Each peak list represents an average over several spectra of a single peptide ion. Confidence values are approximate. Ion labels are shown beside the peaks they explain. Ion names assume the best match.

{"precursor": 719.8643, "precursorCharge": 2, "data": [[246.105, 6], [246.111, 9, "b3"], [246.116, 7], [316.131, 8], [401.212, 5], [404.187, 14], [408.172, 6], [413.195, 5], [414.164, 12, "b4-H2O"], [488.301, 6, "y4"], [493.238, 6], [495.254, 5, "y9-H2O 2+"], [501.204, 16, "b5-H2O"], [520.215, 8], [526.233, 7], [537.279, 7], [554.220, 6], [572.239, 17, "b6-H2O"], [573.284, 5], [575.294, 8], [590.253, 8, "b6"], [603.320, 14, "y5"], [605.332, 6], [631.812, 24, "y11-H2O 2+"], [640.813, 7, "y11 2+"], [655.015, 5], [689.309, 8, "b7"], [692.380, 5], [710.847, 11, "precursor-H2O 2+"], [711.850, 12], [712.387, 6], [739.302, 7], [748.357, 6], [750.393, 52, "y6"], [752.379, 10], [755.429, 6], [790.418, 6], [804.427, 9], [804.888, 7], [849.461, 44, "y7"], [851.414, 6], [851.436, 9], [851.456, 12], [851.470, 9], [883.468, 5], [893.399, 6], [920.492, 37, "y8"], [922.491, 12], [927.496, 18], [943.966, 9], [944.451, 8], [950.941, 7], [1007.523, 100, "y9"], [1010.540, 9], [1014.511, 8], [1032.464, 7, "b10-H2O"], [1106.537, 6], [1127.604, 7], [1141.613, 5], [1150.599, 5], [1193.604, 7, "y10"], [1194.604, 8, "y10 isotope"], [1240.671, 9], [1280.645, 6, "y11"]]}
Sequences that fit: {"SASWSAVFDVIEK": "confident, 99%"}
Calculated mass: 1437.7140 Da
Matched intensity: 55%
Backbone bonds with an ion: 8 of 12
Order not shown by the fragments: S1-A2, V10-K13

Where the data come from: The origin of the sample is Zea mays. Fragmentation: CID.